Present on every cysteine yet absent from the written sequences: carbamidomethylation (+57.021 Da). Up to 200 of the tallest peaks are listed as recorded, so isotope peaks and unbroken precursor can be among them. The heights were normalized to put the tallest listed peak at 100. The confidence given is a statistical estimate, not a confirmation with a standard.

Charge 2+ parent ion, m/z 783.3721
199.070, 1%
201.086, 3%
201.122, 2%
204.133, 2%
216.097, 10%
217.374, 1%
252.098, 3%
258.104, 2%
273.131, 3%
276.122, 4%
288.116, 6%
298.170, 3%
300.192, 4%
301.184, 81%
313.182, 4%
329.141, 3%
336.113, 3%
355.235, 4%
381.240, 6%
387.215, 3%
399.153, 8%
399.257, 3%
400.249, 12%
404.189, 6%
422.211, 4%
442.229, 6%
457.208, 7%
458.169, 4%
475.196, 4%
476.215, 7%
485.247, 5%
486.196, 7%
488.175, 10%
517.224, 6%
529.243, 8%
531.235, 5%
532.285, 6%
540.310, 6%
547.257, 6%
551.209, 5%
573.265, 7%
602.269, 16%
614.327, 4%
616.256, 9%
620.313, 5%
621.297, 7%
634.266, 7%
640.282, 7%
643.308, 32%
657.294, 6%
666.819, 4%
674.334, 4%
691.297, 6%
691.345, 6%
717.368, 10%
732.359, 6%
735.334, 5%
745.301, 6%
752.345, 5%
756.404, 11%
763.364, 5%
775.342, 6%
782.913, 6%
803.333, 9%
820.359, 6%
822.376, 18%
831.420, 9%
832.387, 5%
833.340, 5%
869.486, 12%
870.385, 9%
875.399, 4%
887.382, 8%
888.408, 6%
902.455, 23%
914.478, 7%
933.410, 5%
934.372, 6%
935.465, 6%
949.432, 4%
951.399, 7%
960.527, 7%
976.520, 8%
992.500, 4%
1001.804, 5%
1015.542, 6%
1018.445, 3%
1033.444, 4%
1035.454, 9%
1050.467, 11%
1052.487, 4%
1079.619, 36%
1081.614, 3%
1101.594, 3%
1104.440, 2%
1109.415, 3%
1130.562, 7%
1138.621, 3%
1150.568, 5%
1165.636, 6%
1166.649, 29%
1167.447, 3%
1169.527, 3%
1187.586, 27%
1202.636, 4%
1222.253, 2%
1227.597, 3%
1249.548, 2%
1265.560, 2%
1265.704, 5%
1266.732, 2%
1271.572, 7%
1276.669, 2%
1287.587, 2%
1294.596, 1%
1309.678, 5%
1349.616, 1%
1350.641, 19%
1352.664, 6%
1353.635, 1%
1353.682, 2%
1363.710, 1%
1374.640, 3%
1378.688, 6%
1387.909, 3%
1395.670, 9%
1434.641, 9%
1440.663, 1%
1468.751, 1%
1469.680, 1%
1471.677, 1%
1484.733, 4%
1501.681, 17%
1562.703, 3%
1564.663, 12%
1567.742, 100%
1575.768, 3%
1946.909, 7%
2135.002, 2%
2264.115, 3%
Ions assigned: y_2 at 204.133, y_3 at 301.184, y_4 at 400.249, y_6 at 717.368, y_7 at 831.420, y_8 at 902.455, y_9 at 1015.542, y_10 at 1130.562, y_11 at 1187.586, y_12 at 1350.641, b_2 at 216.097, b_5 at 551.209, b_7 at 735.334, b_9 at 1035.454, b_11 at 1265.560, y_12-H2O++ at 666.819, b_2-NH3 at 199.070, b_9-NH3 at 1018.445, int(LANW) at 485.247, int(NWMV) at 531.235
ID: SQYGDLANWMVPGK
Estimated confidence: confident
Modified residues: none; Elemental formula: C70H104N18O21S; Theoretical neutral mass: 1564.7344 Da; Precursor mass error: -3.0 ppm; Backbone bonds with an ion: 11 of 13; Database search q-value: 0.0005; Precursor neutral mass: 1564.730 Da; Order not shown by the fragments: S1-Q2, G13-K14

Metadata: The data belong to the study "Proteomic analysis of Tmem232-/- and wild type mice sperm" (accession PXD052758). The origin of the sample is Mus musculus. The sample: material: sperm from caudal epididymis; time: 8 weeks old; multiplexed genotypes: Tmem232 knockout and wild type. Digest: trypsin. Spectra from timsTOF Pro. Charge deconvolution was applied to those fragments whose charge was readable.